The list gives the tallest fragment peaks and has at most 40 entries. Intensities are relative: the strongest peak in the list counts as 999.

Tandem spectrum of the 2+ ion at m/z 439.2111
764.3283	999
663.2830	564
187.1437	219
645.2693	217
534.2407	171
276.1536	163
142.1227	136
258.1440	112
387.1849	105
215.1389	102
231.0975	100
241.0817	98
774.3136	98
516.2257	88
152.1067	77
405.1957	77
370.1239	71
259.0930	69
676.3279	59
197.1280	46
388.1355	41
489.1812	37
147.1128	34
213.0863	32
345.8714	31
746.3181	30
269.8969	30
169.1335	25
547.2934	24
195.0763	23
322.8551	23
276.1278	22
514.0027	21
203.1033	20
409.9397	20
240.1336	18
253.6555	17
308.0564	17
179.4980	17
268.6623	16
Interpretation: LTEEEEK
Reliability: 0.99
Competing matches: none found
Chemical formula: C36H60N8O17
Mass error: +0.0 ppm
Share of listed intensity explained: 83%
Bonds covered: 6 of 6
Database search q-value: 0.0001
Species: Homo sapiens
Peak annotations: y1+ = 147.1128, y2+ = 276.1536, y3+ = 405.1957, y4+ = 534.2407, y5+ = 663.2830, y6+ = 764.3283, b2+ = 215.1389, y2-H2O+ = 258.1440, y3-H2O+ = 387.1849, y4-H2O+ = 516.2257, y5-H2O+ = 645.2693, y6-H2O+ = 746.3181, b2-H2O+ = 197.1280, a2+ = 187.1437, int TE-CO = 203.1033, int TE-H2O = 213.0863, int TE = 231.0975, int EE-H2O = 241.0817, int EE = 259.0930, int EEE-H2O = 370.1239, int EEE = 388.1355, int TEEE = 489.1812

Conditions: The sample analysed here came from Homo sapiens. Sample conditions: strain: LS174T; material: colon epithelial cell line. Protein cleavage by trypsin. The mass spectrometer was Q Exactive. Multiply charged fragments may be listed at their singly charged m/z, since the data were charge-deconvoluted.